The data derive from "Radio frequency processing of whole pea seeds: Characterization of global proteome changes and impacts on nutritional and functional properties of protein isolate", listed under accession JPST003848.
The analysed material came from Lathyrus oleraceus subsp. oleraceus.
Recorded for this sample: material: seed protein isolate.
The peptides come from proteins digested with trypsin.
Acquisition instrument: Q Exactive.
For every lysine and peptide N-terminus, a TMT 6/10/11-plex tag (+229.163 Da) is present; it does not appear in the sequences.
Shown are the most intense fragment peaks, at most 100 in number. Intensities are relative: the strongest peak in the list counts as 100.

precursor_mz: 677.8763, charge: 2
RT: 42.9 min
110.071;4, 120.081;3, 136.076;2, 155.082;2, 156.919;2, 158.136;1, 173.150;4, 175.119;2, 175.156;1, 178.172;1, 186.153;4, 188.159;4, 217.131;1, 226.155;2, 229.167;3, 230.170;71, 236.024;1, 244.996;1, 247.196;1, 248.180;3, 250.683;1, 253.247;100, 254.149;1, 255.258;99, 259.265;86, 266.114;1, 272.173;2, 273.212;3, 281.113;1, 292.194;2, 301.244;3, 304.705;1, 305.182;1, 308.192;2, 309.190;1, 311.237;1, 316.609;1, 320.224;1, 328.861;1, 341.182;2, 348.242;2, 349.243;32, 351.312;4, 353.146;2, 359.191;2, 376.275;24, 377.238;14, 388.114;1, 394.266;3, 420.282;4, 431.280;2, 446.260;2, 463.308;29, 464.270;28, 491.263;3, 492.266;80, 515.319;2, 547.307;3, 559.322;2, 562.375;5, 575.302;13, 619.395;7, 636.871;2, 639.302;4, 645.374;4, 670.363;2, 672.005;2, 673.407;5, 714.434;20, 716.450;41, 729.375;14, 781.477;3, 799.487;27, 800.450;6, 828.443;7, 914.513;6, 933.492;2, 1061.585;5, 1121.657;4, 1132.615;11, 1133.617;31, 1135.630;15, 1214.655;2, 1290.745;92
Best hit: FDM(ox)PGVSK
Confidence: 99%
Monoisotopic mass: 1353.7368 Da; Mass error: +0.9 ppm; Explained intensity: 41%; Cleavages seen: 7 of 7; Neutral mass: 1353.738 Da; Residues the ladder does not order: none
Fragment ions: 120.08 is imm F | 230.17 is whole tag | 254.15 is internal-PGV | 341.18 is internal-PGVS | 349.24 is a1+ | 376.28 is y1+ | 377.24 is b1+ | 463.31 is y2+ | 464.27 is a2+ | 492.27 is b2+ | 562.38 is y3+ | 575.30 is b3-CH4SO+ | 619.40 is y4+ | 639.30 is b3+ | 716.45 is y5+ | 729.38 is b5-CH4SO+ | 799.49 is y6-CH4SO+ | 828.44 is b6-CH4SO+ | 914.51 is y7-CH4SO+